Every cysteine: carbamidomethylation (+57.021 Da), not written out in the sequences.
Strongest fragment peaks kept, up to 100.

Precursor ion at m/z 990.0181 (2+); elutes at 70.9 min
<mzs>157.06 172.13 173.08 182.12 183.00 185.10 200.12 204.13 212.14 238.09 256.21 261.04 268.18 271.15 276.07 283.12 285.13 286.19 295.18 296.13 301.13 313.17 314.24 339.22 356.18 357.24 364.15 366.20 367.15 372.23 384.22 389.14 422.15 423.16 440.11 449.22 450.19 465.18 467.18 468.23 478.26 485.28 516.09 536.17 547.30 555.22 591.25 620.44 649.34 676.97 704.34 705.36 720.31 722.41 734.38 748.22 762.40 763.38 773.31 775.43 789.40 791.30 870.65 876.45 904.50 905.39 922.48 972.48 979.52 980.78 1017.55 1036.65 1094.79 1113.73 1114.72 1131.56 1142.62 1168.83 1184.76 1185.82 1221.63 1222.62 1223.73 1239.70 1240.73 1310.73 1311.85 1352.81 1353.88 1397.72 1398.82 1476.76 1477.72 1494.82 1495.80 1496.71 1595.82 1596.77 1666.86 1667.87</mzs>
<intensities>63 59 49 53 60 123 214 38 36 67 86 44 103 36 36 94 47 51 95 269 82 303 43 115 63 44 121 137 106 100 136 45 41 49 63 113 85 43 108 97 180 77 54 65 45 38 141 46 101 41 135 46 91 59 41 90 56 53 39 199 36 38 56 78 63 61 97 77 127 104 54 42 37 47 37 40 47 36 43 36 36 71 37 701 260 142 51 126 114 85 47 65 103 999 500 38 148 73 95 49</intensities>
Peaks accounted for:
* 204.13 = y2
* 364.15 = y3
* 478.26 = y4
* 591.25 = y5
* 704.34 = y6
* 775.43 = y7
* 922.48 = y8
* 979.52 = y9
* 1142.62 = y10
* 1239.70 = y11
* 620.44 = y11 2+
* 1310.73 = y12
* 1397.72 = y13
* 1494.82 = y14
* 748.22 = y14 2+
* 1595.82 = y15
* 1666.86 = y16
* 200.12 = b2
* 313.17 = b3
* 384.22 = b4
* 485.28 = b5
* 904.50 = y8-H2O
* 1221.63 = y11-H2O
* 1222.62 = y11-NH3
* 1476.76 = y14-H2O
* 1477.72 = y14-NH3
* 182.12 = b2-H2O
* 183.00 = b2-NH3
* 295.18 = b3-H2O
* 296.13 = b3-NH3
* 366.20 = b4-H2O
* 467.18 = b5-H2O
* 722.41 = b8-H2O
* 172.13 = a2
* 285.13 = a3
* 356.18 = a4
* 972.48 = a10
* 980.78 = precursor-H2O 2+
* 705.36 = y6 iso1
* 1223.73 = y11-NH3 iso1
* 1240.73 = y11 iso1
* 1311.85 = y12 iso1
* 1398.82 = y13 iso1
* 1495.80 = y14 iso1
* 1596.77 = y15 iso1
* 1667.87 = y16 iso1
Potential peptides:
1. QALATPSAPYGFALLNCGK (prob. 0.90)
Modified residues: only the fixed ones
Elemental formula: C89H139N23O26S
Explained intensity: 66%
Cleavages seen: 16 of 18
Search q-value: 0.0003
Protein match: Myomesin-3 (MYOM3, Q5VTT5)
Position in protein: 695-713
Taxon: Homo sapiens
Neutral mass: 1978.022 Da
Residues whose order the peaks leave open: Q1-A2, G18-K19

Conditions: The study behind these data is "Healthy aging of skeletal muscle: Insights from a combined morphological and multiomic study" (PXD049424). Source species: Homo sapiens. The sample: material: skeletal muscle biopsy; clinical group: healthy (no neuromuscular disorder); extract: whole tissue protein lysate, tryptic digest. Digestion enzyme: trypsin. Fragment spectra were generated by HCD and measured on Orbitrap Fusion Lumos. Fragment tolerance: 0.5 m/z.